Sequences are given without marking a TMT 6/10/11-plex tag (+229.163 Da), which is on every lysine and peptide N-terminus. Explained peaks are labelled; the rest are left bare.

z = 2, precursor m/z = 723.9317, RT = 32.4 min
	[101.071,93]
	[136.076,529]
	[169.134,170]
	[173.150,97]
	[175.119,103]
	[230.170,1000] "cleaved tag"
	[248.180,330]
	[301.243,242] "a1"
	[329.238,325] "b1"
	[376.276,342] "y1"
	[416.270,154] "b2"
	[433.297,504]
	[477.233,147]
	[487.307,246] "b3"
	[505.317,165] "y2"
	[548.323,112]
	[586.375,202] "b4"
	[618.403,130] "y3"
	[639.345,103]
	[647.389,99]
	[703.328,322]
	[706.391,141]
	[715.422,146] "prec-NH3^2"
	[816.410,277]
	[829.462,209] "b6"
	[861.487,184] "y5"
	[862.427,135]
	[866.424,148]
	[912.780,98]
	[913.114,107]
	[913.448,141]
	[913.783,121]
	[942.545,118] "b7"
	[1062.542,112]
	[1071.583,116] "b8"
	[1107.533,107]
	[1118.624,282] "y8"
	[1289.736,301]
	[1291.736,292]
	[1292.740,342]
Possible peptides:
  VSAVNEIEK, probability 0.99
Calculated mass: 1445.8495 Da
Backbone bonds with an ion: 7 of 8
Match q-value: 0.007
Measured neutral mass: 1445.849 Da
Cleavage: one end was not made by the enzyme

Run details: Source organism: Eriocheir sinensis. Enzymatic digestion was performed using trypsin. For these measurements the instrument was Q Exactive HF and fragmentation was done by HCD.